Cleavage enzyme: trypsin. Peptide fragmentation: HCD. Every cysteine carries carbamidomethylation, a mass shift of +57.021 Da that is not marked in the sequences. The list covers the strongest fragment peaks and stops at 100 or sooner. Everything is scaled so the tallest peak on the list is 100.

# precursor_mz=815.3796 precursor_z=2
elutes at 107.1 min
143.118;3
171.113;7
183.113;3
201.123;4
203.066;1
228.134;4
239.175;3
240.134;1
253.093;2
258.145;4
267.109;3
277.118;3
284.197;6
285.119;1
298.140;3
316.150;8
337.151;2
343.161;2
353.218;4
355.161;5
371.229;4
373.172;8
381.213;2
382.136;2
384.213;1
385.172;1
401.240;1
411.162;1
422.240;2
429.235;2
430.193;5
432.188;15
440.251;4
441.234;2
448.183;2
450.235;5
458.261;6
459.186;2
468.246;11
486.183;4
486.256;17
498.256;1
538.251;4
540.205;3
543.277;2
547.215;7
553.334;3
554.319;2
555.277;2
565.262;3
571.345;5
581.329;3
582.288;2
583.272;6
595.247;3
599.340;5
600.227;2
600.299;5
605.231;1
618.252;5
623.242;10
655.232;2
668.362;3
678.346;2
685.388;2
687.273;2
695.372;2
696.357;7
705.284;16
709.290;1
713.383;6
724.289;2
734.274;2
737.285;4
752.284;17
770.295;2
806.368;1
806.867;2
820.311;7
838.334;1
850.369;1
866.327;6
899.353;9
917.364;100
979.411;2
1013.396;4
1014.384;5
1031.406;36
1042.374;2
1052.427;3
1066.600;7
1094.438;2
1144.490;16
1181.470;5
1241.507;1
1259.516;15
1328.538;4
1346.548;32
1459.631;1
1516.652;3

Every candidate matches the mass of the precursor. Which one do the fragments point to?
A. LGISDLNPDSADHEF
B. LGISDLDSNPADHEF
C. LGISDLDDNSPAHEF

LGISDLNPDSADHEF, option A.

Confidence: 90%
Marked peaks: 143.118 a2 | 171.113 b2 | 183.113 int(IS-18) | 201.123 int(IS) | 203.066 int(SD) | 228.134 int(LN) | 240.134 int(GIS-18) | 253.093 int(DH) | 258.145 int(GIS) | 267.109 int(HE) | 277.118 y2-18 | 284.197 b3 | 298.140 int(ISD-18) | 316.150 int(ISD) | 343.161 int(DLN) | 353.218 b4-18 | 371.229 b4 | 373.172 int(GISD) | 382.136 int(DHE) | 411.162 int(SADH) | 429.235 int(ISDL) | 430.193 int(SDLN) | 432.188 y3 | 458.261 a5 | 459.186 y8^2+ | 468.246 b5-18 | 486.183 int(PDSAD) | 486.256 b5 | 547.215 y4 | 571.345 a6 | 581.329 b6-18 | 599.340 b6 | 618.252 y5 | 623.242 int(PDSADH) | 685.388 a7 | 687.273 y6-18 | 695.372 b7-18 | 696.357 b7-17 | 705.284 y6 | 713.383 b7 | 806.368 prec-18^2+ | 806.867 prec-17^2+ | 820.311 y7 | 899.353 y8-18 | 917.364 y8 | 1013.396 y9-18 | 1014.384 y9-17 | 1031.406 y9 | 1144.490 y10 | 1241.507 y11-18 | 1259.516 y11 | 1328.538 y12-18 | 1346.548 y12 | 1459.631 y13 | 1516.652 y14